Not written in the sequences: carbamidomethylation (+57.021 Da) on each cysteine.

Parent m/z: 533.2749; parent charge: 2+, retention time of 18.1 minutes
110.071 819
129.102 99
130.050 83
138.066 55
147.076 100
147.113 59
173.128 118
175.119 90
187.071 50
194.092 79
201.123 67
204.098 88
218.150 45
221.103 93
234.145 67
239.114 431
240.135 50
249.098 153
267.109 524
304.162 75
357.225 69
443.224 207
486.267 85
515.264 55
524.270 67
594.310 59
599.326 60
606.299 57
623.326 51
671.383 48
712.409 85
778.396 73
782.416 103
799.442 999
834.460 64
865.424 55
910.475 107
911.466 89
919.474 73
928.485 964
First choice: HESLRPAAGQ
Posterior probability: 99%
Explained intensity: 84%
Species: Homo sapiens
Order taken from the database: P6-A8
Marked peaks: imm. H = 110.071 | y1-NH3 = 130.050 | y1 = 147.076 | int SL-CO = 173.128 | y2-NH3 = 187.071 | int SL = 201.123 | y2 = 204.098 | a2 = 239.114 | int PAA = 240.135 | b2-H2O = 249.098 | b2 = 267.109 | int SLR = 357.225 | y5 = 443.224 | int ESLR = 486.267 | precursor-H2O++ = 524.270 | y6 = 599.326 | b5-NH3 = 606.299 | b5 = 623.326 | y7 = 712.409 | y8-NH3 = 782.416 | y8 = 799.442 | y9-H2O = 910.475 | y9-NH3 = 911.466 | b9 = 919.474 | y9 = 928.485

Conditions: Sampled organism(s): Homo sapiens. Recorded for this sample: clinical group: histologically normal; time: adult; material: frontal cortex; extract: basic reversed-phase peptide fractionation; method: basic reversed-phase fractionation, LTQ Orbitrap Elite; fraction: 16. Fragmentation was carried out by HCD.